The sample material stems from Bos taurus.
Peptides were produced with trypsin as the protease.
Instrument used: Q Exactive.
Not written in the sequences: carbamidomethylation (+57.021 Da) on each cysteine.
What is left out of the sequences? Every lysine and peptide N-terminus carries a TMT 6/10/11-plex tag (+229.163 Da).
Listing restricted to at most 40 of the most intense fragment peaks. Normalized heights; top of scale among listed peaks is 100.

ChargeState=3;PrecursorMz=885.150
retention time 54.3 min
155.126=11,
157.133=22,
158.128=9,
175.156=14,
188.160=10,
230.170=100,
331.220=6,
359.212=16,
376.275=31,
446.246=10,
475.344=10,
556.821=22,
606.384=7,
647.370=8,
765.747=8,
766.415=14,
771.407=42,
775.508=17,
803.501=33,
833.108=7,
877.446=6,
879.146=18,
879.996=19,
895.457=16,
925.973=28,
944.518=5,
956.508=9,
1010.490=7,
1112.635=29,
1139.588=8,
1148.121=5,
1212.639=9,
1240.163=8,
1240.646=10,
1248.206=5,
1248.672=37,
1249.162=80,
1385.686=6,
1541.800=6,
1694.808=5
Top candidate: ESKPPDSSKDECMVK
Assignment confidence: very high
Elemental formula: C102[13C]16H197N23[15N]4O36S2; Calculated monoisotopic mass: 2652.4274 Da; Share of listed intensity explained: 65%; Bond coverage: 11 of 14; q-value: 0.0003
Fragment ions: 230.170 is whole tag; 331.220 is a1; 359.212 is b1; 376.275 is y1; 446.246 is b2; 475.344 is y2; 556.821 is b6^2; 606.384 is y3; 765.747 is y14^3; 766.415 is y4; 771.407 is y9^2; 775.508 is a3; 803.501 is b3; 877.446 is y11^2; 879.146 is precursor-18^3; 879.996 is b10^2; 895.457 is y5; 925.973 is y12^2; 944.518 is b11^2; 1010.490 is y6; 1112.635 is b6; 1139.588 is b14^2; 1148.121 is y14^2; 1541.800 is y9